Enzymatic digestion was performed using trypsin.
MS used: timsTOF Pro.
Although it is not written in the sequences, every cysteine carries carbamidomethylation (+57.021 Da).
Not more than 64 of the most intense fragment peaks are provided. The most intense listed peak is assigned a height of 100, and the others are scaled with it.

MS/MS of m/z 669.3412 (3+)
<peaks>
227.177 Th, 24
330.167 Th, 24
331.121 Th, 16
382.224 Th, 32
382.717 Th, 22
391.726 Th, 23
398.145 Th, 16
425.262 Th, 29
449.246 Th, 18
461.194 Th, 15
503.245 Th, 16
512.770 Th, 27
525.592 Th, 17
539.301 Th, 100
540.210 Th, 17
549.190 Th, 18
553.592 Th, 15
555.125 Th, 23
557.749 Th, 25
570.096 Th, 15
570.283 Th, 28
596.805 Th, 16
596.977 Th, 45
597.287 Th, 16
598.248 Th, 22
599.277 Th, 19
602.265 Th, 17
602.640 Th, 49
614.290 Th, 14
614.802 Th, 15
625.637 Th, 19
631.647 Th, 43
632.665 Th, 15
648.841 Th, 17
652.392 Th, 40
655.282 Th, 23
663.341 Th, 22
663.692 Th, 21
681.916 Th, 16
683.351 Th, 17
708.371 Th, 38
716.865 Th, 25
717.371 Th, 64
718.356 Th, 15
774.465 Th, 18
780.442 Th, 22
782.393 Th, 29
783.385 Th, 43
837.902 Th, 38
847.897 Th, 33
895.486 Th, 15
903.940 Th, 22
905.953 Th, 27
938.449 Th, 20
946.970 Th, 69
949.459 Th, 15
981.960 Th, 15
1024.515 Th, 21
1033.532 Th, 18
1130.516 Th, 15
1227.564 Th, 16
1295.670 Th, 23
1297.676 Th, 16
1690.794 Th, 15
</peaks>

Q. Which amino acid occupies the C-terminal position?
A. Arginine, symbol R.

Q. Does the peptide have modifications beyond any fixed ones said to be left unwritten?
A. None.

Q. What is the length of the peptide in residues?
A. It has 17 residues.

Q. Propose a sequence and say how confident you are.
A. {"ISIEMHGTLEDQLNHLR": "99%"}

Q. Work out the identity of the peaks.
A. 539.301 = y4, 946.970 = y16++, 602.640 = y15+++, 631.647 = y16+++, 652.392 = y5, 837.902 = y14-H2O++, 425.262 = y3, 782.393 = y13++, 512.770 = y8++, 716.865 = y12++, 330.167 = SIE internal, 1295.670 = y11, 663.341 = parent-H2O+++, 780.442 = y6, 1024.515 = y8, 938.449 = y16-NH3++, 895.486 = y7